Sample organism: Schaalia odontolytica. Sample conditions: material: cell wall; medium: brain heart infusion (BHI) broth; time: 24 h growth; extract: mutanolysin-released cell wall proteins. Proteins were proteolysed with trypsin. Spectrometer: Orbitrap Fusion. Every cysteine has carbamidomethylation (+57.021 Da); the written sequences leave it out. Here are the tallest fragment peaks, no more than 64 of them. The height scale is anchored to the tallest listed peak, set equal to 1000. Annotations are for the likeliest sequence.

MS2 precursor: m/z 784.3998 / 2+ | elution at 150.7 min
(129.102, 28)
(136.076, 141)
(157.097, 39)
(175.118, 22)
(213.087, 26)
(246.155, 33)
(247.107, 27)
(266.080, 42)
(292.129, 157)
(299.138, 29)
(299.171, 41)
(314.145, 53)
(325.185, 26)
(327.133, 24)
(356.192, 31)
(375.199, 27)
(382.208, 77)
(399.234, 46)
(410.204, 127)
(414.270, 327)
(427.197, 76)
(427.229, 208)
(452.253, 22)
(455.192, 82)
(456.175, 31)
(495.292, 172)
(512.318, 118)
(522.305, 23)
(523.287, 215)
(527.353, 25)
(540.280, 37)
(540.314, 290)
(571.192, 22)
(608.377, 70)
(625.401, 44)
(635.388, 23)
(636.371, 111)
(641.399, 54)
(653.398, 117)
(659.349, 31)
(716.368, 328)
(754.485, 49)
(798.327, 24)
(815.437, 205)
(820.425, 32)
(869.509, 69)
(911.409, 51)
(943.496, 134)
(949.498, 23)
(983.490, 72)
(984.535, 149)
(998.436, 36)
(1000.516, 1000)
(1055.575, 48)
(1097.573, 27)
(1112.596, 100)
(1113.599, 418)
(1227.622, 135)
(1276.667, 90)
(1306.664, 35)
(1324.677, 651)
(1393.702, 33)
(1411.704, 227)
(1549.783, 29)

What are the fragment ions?
  175.12 y1
  246.16 y2
  375.20 y3
  659.35 y6
  716.37 y7
  815.44 y8
  943.50 y9
  1000.52 y10
  1113.60 y11
  1276.67 y12
  292.13 b3
  455.19 b4
  983.49 y10-17
  427.20 a4
  299.17 int. IGQ
  136.08 Imm-Y

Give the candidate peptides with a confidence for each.
* GAYYIGQVGNAVEAR	almost certain

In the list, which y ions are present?
y1, y2, y3, y6, y7, y8, y9, y10, y11 and y12.

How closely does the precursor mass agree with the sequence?
Expected m/z 784.3968; deviation +3.8 ppm.

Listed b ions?
b3 and b4.